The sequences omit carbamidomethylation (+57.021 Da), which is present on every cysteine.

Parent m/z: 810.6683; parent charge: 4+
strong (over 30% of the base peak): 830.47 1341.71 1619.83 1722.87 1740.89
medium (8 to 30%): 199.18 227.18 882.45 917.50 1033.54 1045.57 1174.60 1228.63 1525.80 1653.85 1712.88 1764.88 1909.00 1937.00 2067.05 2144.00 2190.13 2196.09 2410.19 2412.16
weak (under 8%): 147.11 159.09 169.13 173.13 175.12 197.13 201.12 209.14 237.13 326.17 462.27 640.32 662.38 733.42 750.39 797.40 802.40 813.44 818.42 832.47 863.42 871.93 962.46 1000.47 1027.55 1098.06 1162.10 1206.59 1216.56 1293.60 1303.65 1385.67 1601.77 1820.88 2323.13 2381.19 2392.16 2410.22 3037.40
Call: REDRVTTEIQLPSQSPVEEQSPASLSSLR (confident)
PTMs: none
Elemental formula: C135H227N41O51
Monoisotopic mass: 3238.6430 Da
Mass error: +0.3 ppm
Intensity explained: 61%
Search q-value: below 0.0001
Protein match: LIM domain only protein 7 (LMO7, Q8WWI1)
Ion assignments:
* 830.47 = y8
* 1740.89 = b15
* 1341.71 = b11
* 1722.87 = b15-H2O
* 917.50 = y9
* 1653.85 = b14
* 1937.00 = b17
* 1228.63 = b10
* 1712.88 = a15
* 1909.00 = a17
* 1045.57 = y10
* 1525.80 = b13
* 1174.60 = y11
* 2410.19 = b21
* 1033.54 = b18(2+)
* 813.44 = y8-NH3
* 1098.06 = b19(2+)
* 173.13 = internal-VT-CO
* 662.38 = y6
* 2392.16 = b21-H2O
* 1303.65 = y12
* 2323.13 = b20
* 733.42 = y7
* 326.17 = internal-PVE
* 462.27 = y4
* 175.12 = y1
* 169.13 = internal-PV-CO
* 201.12 = internal-VT
* 197.13 = internal-PV
* 1027.55 = y10-H2O
* 750.39 = y14(2+)
* 818.42 = b14-H2O(2+)

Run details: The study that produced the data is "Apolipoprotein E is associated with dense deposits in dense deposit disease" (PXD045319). The sample was taken from Homo sapiens. The sample: material: laser-microdissected glomeruli (FFPE kidney biopsy); clinical group: C3 glomerulonephritis. Enzymatic digestion was performed using trypsin.